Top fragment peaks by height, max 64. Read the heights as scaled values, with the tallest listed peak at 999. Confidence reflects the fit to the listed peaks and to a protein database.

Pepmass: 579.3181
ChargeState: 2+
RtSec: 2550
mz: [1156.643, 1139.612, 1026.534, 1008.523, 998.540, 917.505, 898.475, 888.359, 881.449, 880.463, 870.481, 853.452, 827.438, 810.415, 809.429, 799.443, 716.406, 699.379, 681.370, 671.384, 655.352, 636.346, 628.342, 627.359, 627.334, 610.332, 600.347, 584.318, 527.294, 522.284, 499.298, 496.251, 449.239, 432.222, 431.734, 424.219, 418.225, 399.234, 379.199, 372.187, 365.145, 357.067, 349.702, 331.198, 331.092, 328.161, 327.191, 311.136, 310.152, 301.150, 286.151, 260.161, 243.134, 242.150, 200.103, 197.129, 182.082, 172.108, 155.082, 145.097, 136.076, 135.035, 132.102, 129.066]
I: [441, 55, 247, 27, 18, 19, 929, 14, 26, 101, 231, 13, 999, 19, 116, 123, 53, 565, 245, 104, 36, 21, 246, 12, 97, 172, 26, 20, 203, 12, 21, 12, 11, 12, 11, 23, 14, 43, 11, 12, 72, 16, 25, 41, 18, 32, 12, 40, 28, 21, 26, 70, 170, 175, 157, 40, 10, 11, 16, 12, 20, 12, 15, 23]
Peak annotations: y1 = 132.102; y2 = 260.161; y3 = 331.198; b2 = 286.151; b3 = 399.234; b4 = 527.294; b5 = 628.342; b6 = 699.379; b7 = 827.438; b8 = 898.475; b9 = 1026.534; y2-H2O = 242.150; y2-NH3 = 243.134; b5-H2O = 610.332; b6-H2O = 681.370; b7-H2O = 809.429; b7-NH3 = 810.415; b8-H2O = 880.463; b8-NH3 = 881.449; b9-H2O = 1008.523; a4 = 499.298; a5 = 600.347; a6 = 671.384; a7 = 799.443; a8 = 870.481; a9 = 998.540; int AQ-CO = 172.108; int AQ = 200.103; int QTA = 301.150; int QAQ = 328.161; int TAQA = 372.187
First choice: RELQTAQAQL (99%)
Molecular formula: C48H84N16O17 | Monoisotopic mass: 1156.6200 Da | Intensity explained: 81% | Protein match: Myosin-14 (MYH14, Q7Z406) | Location: 1381-1390 | Protein's organism: Homo sapiens | Residues the ladder does not order: R1-E2

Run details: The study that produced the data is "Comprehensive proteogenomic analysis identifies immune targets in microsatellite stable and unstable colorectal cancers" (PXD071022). Species: Homo sapiens. Recorded for this sample: material: primary tumor tissue (large intestine); clinical group: colorectal adenocarcinoma; extract: HLA class I peptides (W6/32 immunoprecipitation). Undigested sample; no protease applied. MS/MS acquired on Orbitrap Ascend.